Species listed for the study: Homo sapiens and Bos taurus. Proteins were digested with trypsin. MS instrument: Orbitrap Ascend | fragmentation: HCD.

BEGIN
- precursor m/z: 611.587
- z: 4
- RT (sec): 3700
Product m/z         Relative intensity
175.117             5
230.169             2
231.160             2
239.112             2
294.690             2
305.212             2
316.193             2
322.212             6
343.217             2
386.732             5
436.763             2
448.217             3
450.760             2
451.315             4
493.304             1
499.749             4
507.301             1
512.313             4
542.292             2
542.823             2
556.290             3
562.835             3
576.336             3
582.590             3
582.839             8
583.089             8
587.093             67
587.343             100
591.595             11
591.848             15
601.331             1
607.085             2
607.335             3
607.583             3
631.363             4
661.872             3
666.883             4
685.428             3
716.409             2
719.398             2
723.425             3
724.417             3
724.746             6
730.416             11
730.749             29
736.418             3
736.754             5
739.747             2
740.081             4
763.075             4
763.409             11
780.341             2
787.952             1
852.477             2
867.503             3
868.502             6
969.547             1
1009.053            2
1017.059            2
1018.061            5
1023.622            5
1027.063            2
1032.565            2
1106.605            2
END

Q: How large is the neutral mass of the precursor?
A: Mass (neutral) 2442.319 Da, computed as (m/z − 1.00728) × 4.

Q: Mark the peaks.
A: [(175.117, "y1"), (1023.622, "y6"), (512.313, "y6++"), (562.835, "y7++"), (631.363, "y8++"), (666.883, "y9++"), (723.425, "y10++"), (231.160, "b1++"), (499.749, "b5++"), (556.290, "b6++"), (322.212, "b3-H3PO4++"), (386.732, "b4-H3PO4++"), (450.760, "b5-H3PO4++"), (507.301, "b6-H3PO4++"), (542.823, "b7-H3PO4++"), (661.872, "b9-H3PO4++"), (587.093, "parent-H3PO4++++"), (607.085, "parent-H2O++++"), (607.335, "parent-NH3++++"), (305.212, "tag ion"), (587.343, "parent-H3PO4++++ iso1"), (607.583, "parent-NH3++++ iso1")]

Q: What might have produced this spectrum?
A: [TMTpro]-RLS[Phospho]EQLAHTPTAFK[TMTpro]R (high, 99%)

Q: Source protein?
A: Phosphatidylinositol 4-kinase beta (PI4KB, Q9UBF8, Homo sapiens), residues 509 to 523; it is shared, with other genes numbering 1.